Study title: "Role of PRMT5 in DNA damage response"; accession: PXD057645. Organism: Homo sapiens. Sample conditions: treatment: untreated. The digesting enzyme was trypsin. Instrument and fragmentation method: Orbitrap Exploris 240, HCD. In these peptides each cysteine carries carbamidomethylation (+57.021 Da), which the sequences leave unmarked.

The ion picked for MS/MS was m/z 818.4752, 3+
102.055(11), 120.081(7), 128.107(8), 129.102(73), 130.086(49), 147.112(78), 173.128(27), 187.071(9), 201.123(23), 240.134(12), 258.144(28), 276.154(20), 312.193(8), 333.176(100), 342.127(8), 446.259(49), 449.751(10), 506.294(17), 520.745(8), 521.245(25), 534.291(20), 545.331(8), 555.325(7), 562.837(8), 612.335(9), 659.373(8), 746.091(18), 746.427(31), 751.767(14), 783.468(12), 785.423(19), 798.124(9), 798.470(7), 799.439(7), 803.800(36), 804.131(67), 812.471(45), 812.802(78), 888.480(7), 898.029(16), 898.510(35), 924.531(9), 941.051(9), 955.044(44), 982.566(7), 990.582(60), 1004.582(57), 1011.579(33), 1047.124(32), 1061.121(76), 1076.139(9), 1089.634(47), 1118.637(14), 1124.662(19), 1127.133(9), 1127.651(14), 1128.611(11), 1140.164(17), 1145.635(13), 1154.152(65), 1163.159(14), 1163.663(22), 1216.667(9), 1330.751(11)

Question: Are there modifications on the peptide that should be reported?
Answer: Modifications to report: none.

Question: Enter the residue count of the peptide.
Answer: Residue count: 22.

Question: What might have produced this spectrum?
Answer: VTPTRTEIIILATRTQNVLGEK
Probability: 0.99
Other contenders: none

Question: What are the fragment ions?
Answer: 147.112 = y1+ +K; 276.154 = y2+ +E; 333.176 = y3+ +G; 446.259 = y4+ +L; 545.331 = y5+ +V; 659.373 = y6+ +N; 888.480 = y8+ +TQ; 1145.635 = y10+ +TR; 1216.667 = y11+ +A; 1127.133 = y20++; 751.767 = y20+++; 201.123 = b2+ +VT; 555.325 = b5+ +PTR; 785.423 = b7+ +TE; 898.510 = b8+ +I; 449.751 = b8++; 1011.579 = b9+ +I; 506.294 = b9++; 1124.662 = b10+ +I; 562.837 = b10++; 783.468 = b14++; 898.029 = b16++ +TQ; 955.044 = b17++ +N; 1004.582 = b18++ +V; 1061.121 = b19++ +L; 1089.634 = b20++ +G; 1154.152 = b21++ +E; 129.102 = y1-H2O+; 130.086 = y1-NH3+; 258.144 = y2-H2O+; 1128.611 = y10-NH3+; 941.051 = y17-H2O++; 1118.637 = y20-NH3++; 173.128 = a2+; 812.471 = precursor-H2O+++; 812.802 = precursor-NH3+++; 187.071 = internal GE; 102.055 = imm E